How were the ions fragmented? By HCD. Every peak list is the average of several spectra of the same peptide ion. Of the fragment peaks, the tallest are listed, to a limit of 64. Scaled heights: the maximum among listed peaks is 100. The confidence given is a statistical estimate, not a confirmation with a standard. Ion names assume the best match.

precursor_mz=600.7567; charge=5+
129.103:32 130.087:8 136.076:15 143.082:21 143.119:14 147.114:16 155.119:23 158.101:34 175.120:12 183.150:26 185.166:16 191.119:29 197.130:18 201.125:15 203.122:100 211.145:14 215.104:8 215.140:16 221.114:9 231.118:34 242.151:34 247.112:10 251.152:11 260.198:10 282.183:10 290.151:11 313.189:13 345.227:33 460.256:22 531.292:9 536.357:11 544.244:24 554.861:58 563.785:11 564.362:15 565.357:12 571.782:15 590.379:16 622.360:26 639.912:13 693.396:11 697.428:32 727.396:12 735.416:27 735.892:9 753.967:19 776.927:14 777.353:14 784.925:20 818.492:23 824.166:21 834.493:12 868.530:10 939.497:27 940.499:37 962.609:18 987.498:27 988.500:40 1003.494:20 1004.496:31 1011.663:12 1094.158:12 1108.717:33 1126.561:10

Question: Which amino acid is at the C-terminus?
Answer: Lysine, symbol K.

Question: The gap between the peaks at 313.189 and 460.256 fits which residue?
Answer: The gap comes to 147.067. The residue that fits is phenylalanine (F), residue mass 147.068.

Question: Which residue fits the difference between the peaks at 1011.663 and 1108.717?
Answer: Between the peaks lies a gap of 97.054, matching proline (P), for which the residue mass is 97.053.

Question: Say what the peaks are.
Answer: {"y1 +K": 147.11, "y2 +I": 260.20, "y9": 1011.66, "y10 +P": 1108.72, "y10 2+": 554.86, "y11 2+ +A": 590.38, "y12 2+ +V": 639.91, "y13 2+ +D": 697.43, "y14 2+ +I": 753.97, "y15 2+ +E": 818.49, "y20 2+": 1094.16, "b2 +AA": 143.08, "b3 +V": 242.15, "b4 +A": 313.19, "b5 +F": 460.26, "b6 +A": 531.29, "y1-H2O": 129.10, "y1-NH3": 130.09, "internal-AFA": 290.15, "internal-PGKPLE": 622.36}

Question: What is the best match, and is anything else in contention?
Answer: AAVAFAPGKPLEIVEIDVAPPKKGEVLIK
Estimated confidence: 99%

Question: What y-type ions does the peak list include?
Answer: y1, y2, y9, y10, y11, y12, y13, y14, y15 and y20.

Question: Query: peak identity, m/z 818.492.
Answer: The ion observed at m/z 818.492 is y15 2+. It represents the last 15 residues (EIDVAPPKKGEVLIK), charge 2+.

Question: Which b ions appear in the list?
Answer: b2, b3, b4, b5 and b6.